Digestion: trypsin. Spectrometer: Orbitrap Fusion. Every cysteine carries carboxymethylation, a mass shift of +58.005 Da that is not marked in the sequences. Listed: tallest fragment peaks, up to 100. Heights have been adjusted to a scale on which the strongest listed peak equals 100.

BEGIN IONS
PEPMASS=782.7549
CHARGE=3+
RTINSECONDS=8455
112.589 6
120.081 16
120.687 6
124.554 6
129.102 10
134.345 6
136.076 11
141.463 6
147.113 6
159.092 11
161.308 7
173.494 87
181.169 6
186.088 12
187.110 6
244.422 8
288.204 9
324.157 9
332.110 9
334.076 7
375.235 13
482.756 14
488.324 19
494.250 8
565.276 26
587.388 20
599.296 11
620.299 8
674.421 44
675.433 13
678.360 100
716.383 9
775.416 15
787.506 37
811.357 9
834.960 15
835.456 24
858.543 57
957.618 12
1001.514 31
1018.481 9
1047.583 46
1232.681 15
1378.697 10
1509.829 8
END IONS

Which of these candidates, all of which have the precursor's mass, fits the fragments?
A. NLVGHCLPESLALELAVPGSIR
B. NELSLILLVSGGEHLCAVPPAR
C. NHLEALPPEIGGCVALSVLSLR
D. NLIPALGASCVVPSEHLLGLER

It's C: NHLEALPPEIGGCVALSVLSLR. Number of matched b and y ions: 2 for A, 0 for B, 14 for C and 0 for D.

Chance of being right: 99%
Ions assigned:
- 288.204: y2 +LR
- 375.235: y3 +S
- 488.324: y4 +L
- 587.388: y5 +V
- 674.421: y6 +S
- 787.506: y7 +L
- 858.543: y8 +A
- 957.618: y9 +V
- 1232.681: y12 +GGC
- 834.960: y16++
- 565.276: b5
- 678.360: b6 +L
- 775.416: b7 +P
- 1001.514: b9 +PE
- 187.110: int. SV
- 324.157: int. PPE
- 835.456: y16++ M+1